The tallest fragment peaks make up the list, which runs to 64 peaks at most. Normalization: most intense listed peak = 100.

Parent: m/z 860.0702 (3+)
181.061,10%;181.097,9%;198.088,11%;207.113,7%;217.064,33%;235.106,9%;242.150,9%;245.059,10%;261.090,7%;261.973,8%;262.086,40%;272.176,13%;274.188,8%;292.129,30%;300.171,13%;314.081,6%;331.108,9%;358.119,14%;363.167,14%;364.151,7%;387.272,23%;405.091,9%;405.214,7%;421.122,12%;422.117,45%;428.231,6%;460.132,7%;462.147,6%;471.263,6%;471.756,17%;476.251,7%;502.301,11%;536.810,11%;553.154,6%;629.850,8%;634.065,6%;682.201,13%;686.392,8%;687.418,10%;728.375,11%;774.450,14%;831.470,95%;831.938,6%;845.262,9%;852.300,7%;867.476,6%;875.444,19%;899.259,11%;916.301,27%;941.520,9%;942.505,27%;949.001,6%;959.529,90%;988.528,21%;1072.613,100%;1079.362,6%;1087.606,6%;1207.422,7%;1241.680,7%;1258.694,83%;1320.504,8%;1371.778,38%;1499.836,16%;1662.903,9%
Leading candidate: M[Oxidation]NC[Carbamidomethyl]MEYAYQLWLQGSK[Carbamidomethyl]DIVR
Conf.: 0.90
Precursor mass error: +2.8 ppm
Explained intensity: 84%
Cleavages seen: 17 of 19
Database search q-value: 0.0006
Measured neutral mass: 2577.189 Da
Fragment ions:
1072.613,y9
831.470,y7
959.529,y8
1258.694,y10
422.117,b3
262.086,b2
1371.778,y11
292.129,int YQ
942.505,y8-NH3
916.301,b7
387.272,y3
471.756,y8-NH3^2+
1499.836,y12
774.450,y6
358.119,b3-CH4SO
363.167,int AYQ
300.171,int LW
682.201,b5
272.176,int LW-CO
421.122,int C[Carbamidomethyl]ME
198.088,b2-CH4SO
536.810,y9^2+
502.301,y4
687.418,y5
245.059,b2-NH3
235.106,int YA
242.150,int QL
1662.903,y13
845.262,b6
405.091,b3-NH3
941.520,y8-H2O
274.188,y2
629.850,y10^2+
1320.504,b10
686.392,y11^2+
405.214,int YQL
852.300,b7-CH4SO
1207.422,b9
261.090,int ME
364.151,int EYA
207.113,int YA-CO
476.251,int AYQL
1079.362,b8
471.263,y8-H2O^2+
867.476,y14^2+
428.231,int QLW
553.154,b4
949.001,y15^2+

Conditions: This sample is of Bombyx mori origin. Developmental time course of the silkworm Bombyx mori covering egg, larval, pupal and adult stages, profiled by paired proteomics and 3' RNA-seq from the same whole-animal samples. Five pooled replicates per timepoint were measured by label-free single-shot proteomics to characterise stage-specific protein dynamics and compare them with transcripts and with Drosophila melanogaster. Conditions of this sample: material: whole animal; time: egg, freshly laid (white); stage: egg. Peptides were produced with trypsin as the protease. Fragmentation was carried out by HCD, with Orbitrap Exploris 480 as the instrument.